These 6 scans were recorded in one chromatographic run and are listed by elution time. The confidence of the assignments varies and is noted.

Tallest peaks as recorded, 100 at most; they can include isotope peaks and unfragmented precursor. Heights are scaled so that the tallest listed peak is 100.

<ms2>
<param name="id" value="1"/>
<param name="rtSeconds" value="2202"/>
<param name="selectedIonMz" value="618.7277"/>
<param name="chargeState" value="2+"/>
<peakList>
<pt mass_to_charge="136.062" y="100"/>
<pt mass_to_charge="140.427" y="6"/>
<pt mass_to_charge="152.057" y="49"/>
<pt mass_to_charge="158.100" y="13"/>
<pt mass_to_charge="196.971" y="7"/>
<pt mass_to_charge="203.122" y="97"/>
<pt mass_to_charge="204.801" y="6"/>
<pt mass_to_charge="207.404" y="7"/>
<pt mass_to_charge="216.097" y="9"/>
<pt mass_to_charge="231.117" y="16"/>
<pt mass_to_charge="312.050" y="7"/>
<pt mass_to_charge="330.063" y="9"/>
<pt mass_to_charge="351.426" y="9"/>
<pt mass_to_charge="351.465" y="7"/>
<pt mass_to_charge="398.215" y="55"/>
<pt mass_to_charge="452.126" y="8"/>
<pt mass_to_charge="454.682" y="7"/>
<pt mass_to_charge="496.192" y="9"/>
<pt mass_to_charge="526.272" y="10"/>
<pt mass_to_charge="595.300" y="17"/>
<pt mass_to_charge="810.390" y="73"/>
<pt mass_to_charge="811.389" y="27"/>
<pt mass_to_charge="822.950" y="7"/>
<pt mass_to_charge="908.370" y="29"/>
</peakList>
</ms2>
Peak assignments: 496.192 = y4, 231.117 = b2 +MV, 398.215 = y4-H3PO4, 526.272 = y5-H3PO4, 908.370 = y8-H3PO4, 454.682 = y8-H3PO4++, 203.122 = a2
Call: MVS(ph)QSQPGS(ph)R
Reliability: leaning
Other candidates: MVSQS(ph)QPGS(ph)R (doubtful)
Too few site-determining ions to place the modification firmly.
Taxon: Homo sapiens

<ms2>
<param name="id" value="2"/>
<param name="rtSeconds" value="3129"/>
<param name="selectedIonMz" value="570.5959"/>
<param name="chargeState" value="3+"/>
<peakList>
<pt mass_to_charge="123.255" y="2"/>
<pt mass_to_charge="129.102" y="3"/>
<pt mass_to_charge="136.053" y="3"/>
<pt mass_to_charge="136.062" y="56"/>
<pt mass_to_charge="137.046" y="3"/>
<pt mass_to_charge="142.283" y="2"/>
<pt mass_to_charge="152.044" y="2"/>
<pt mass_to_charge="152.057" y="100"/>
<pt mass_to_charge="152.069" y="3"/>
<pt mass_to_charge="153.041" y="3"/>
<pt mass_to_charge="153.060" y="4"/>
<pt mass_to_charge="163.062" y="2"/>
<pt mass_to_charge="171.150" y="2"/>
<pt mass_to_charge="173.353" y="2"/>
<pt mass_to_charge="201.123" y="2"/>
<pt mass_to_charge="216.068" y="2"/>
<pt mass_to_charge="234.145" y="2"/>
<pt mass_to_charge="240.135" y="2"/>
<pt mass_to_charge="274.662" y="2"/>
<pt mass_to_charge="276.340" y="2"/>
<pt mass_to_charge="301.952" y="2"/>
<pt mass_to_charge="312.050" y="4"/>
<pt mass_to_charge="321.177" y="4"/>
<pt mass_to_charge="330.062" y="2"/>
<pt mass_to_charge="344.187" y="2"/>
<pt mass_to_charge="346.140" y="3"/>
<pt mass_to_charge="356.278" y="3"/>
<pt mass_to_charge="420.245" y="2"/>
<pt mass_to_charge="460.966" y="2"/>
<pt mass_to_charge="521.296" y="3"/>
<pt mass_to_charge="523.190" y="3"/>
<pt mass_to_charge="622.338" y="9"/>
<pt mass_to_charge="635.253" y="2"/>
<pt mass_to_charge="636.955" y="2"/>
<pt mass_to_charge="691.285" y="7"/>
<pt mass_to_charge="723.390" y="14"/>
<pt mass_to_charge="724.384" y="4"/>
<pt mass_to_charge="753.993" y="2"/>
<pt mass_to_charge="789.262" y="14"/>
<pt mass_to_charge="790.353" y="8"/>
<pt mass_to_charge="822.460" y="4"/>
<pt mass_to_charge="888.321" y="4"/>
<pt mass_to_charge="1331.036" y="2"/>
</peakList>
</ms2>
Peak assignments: 234.145 = y2 +SK, 321.177 = y3 +S, 420.245 = y4 +V, 521.296 = y5 +T, 622.338 = y6 +T, 723.390 = y7 +T, 822.460 = y8 +V, 789.262 = b7, 888.321 = b8 +V, 129.102 = y1-H2O, 523.190 = b5-H3PO4, 691.285 = b7-H3PO4, 346.140 = b7-H3PO4++, 790.353 = b8-H3PO4
Call: SDNHS(ph)PAVVTTTVSSK
Reliability: fairly confident
Other candidates: S(ph)DNHSPAVVTTTVSSK (doubtful)
Too few site-determining ions to place the modification firmly.
PTMs: phosphorylation on S5; Mass error: -0.6 ppm; Taxon: Homo sapiens

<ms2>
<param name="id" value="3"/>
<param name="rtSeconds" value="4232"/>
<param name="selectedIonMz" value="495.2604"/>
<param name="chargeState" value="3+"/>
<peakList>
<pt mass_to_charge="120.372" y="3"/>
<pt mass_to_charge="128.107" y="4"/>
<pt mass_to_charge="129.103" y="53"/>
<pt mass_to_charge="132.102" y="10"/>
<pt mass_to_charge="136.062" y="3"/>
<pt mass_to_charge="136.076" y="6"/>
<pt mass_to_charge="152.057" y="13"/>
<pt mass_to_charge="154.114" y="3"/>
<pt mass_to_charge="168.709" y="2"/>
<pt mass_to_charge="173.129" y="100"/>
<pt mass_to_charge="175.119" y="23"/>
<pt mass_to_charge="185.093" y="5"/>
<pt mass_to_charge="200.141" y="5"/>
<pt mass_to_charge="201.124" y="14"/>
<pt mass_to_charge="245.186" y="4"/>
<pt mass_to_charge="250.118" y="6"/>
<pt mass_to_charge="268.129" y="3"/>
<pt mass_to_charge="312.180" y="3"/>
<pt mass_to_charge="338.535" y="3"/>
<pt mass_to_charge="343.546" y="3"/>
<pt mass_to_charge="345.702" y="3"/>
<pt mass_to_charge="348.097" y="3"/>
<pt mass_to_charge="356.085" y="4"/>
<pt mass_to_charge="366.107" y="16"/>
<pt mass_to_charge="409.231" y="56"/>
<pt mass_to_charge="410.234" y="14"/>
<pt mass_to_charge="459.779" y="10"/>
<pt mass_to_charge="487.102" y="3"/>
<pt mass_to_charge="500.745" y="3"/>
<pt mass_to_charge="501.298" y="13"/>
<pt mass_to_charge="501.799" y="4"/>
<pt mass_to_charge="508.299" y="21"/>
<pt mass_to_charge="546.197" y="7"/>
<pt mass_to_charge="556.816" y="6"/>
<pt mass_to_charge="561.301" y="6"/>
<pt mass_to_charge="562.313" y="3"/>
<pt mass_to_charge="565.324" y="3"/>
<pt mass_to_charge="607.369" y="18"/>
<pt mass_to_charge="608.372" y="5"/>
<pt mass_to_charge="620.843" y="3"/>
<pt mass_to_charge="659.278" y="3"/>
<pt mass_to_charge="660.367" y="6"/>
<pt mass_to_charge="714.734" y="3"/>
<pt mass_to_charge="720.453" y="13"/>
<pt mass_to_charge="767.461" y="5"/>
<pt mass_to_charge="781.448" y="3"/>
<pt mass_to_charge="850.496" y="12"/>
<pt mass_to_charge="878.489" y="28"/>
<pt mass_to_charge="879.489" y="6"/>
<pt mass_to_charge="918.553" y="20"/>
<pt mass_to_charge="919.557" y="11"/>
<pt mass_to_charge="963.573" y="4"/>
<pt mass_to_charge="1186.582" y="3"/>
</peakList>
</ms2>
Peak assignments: 175.119 = y1 +R, 312.180 = y2 +H, 409.231 = y3 +P, 508.299 = y4 +V, 607.369 = y5 +V, 720.453 = y6 +L, 918.553 = y8 +PT, 459.779 = y8++, 201.124 = b2 +TV, 501.298 = y9-H3PO4++, 173.129 = a2, 185.093 = int PS, 348.097 = int PST(ph)-H2O, 366.107 = int PST(ph), 410.234 = y3 isotope, 501.799 = y9-H3PO4++ isotope, 608.372 = y5 isotope, 919.557 = y8 isotope
Call: TVPST(ph)PTLVVPHR
Reliability: fairly confident
Other candidates: none
PTMs: phosphorylation on T5; Mass error: -0.1 ppm; Taxon: Homo sapiens

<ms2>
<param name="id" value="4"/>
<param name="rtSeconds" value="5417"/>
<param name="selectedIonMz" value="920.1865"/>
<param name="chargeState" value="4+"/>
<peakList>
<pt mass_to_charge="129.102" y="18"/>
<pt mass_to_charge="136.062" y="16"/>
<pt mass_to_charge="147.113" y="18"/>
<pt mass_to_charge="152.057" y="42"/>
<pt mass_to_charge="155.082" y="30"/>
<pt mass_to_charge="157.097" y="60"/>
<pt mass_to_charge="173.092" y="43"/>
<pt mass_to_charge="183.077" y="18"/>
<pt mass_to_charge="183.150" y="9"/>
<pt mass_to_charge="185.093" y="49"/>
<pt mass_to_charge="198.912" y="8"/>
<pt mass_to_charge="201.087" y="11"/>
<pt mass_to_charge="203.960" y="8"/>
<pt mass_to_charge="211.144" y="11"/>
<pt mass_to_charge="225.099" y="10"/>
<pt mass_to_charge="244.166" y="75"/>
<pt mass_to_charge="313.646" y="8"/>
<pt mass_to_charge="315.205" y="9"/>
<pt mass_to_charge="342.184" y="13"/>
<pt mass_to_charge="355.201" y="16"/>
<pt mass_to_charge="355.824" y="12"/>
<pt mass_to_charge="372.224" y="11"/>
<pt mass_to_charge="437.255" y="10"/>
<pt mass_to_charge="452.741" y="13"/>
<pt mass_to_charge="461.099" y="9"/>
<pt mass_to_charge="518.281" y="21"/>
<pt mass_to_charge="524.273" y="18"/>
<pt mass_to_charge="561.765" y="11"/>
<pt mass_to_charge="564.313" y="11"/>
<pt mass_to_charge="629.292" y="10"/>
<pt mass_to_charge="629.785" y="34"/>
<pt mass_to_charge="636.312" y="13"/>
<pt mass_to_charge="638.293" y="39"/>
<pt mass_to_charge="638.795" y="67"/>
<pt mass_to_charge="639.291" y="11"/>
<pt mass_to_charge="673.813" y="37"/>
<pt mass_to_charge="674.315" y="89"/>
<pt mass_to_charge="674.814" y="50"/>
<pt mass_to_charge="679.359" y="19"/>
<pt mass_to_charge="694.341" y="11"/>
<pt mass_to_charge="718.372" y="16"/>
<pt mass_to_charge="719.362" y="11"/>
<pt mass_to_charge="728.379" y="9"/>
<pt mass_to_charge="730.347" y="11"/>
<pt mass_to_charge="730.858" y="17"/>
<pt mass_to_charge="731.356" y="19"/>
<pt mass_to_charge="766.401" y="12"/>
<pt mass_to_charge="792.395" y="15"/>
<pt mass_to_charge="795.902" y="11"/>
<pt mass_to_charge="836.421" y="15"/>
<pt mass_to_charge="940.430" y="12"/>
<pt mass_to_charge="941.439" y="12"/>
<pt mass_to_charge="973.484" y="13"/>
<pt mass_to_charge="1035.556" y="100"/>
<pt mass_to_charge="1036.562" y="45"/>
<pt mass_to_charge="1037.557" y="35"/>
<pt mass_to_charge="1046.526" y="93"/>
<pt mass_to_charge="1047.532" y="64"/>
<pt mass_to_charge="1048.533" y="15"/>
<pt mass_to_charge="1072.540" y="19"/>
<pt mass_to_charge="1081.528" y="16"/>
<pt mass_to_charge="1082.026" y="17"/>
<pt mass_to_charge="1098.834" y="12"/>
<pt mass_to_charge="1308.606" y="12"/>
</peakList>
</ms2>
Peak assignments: 147.113 = y1 +K, 244.166 = y2 +P, 372.224 = y3 +Q, 1035.556 = y9, 518.281 = y9++, 1046.526 = y18++, 201.087 = b2 +EA, 129.102 = y1-H2O, 355.201 = y3-NH3, 836.421 = y15-NH3++, 1081.528 = y19-NH3++, 183.077 = b2-H2O, 173.092 = a2, 342.184 = int PLM, 679.359 = int PLMIHS, 1036.562 = y9 isotope, 1037.557 = y9 2nd isotope, 1082.026 = y19-NH3++ isotope
Call: EAPS(ph)PLMIHSPQMSQFQSLTHQSPPQQNVQPK
Reliability: doubtful
Other candidates: EAPSPLMIHS(ph)PQMSQFQSLTHQSPPQQNVQPK (doubtful); EAPSPLMIHSPQMSQFQSLTHQS(ph)PPQQNVQPK (doubtful)
Too few site-determining ions to place the modification firmly.

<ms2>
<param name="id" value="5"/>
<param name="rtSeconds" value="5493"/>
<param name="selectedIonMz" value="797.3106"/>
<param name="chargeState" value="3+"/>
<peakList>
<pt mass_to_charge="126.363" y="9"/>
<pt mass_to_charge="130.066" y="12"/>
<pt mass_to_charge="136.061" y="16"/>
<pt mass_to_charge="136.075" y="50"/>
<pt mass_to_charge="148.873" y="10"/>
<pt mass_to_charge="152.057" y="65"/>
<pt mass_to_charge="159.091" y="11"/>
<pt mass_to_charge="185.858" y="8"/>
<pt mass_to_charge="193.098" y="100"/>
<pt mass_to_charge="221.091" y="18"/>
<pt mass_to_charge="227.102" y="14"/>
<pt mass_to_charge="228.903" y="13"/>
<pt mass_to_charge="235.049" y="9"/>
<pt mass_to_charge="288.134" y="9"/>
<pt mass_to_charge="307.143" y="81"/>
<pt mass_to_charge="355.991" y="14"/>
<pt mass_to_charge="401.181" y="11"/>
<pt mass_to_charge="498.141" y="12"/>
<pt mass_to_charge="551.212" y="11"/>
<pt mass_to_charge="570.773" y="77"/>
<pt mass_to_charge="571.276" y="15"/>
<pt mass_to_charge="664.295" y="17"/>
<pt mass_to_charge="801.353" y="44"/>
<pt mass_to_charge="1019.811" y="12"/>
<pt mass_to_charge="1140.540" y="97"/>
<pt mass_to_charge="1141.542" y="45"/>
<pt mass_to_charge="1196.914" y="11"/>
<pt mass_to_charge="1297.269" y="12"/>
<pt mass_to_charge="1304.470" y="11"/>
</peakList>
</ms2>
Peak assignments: 307.143 = y2 +C(cam)K, 551.212 = y4 +ED, 664.295 = y5 +L, 801.353 = y6 +H, 401.181 = y6++, 1140.540 = y9 +PEI, 570.773 = y9++, 221.091 = b2 +GY, 193.098 = a2, 227.102 = int EP, 288.134 = int TW, 136.075 = immonium Y, 159.091 = immonium W, 571.276 = y9++ isotope, 1141.542 = y9 isotope
Call: GYTS(ph)DDDTWEPEIHLEDC(cam)K
Reliability: tentative
Other candidates: GYTSDDDT(ph)WEPEIHLEDC(cam)K (doubtful); GYT(ph)SDDDTWEPEIHLEDC(cam)K (doubtful)
Too few site-determining ions to place the modification firmly.
Taxon: Homo sapiens

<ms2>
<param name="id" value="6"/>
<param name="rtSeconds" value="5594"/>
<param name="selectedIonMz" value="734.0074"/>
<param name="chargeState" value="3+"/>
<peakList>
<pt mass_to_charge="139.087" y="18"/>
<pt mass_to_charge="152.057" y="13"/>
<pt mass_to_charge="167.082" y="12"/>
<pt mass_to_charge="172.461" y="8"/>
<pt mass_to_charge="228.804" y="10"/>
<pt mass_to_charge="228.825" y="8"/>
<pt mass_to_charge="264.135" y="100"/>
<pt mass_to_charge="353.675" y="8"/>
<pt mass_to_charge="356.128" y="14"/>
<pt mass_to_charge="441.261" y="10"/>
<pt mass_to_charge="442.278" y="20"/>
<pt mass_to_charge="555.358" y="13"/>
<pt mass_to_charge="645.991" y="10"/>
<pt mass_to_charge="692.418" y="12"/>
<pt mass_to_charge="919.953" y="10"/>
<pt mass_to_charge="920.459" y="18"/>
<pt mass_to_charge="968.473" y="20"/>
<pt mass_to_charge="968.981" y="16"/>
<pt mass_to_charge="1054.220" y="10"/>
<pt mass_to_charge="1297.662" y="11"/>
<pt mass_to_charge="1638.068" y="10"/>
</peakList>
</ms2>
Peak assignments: 442.278 = y4, 555.358 = y5 +L, 692.418 = y6 +H, 1297.662 = y12, 919.953 = y17++, 968.473 = y18++ +P, 645.991 = y18+++, 167.082 = b2-H3PO4, 264.135 = b3-H3PO4, 920.459 = y17++ isotope, 968.981 = y18++ isotope
Call: S(ph)PPPTVDESADNAFHLGPLR
Reliability: fairly confident
Other candidates: none
PTMs: phosphorylation on S1; Mass error: +0.3 ppm; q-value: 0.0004; Taxon: Homo sapiens

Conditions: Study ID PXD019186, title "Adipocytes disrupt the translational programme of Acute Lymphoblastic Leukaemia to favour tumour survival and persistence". Biological source: Homo sapiens. Sample details: strain: Nalm-6; material: leukaemia cells isolated from co-culture; health: acute lymphoblastic leukaemia; medium: RPMI 1640 with 10% FBS; extract: phosphopeptides (TiO2 enrichment). The enzyme used for digestion was trypsin. Mass spectrometer Q Exactive, fragmentation HCD.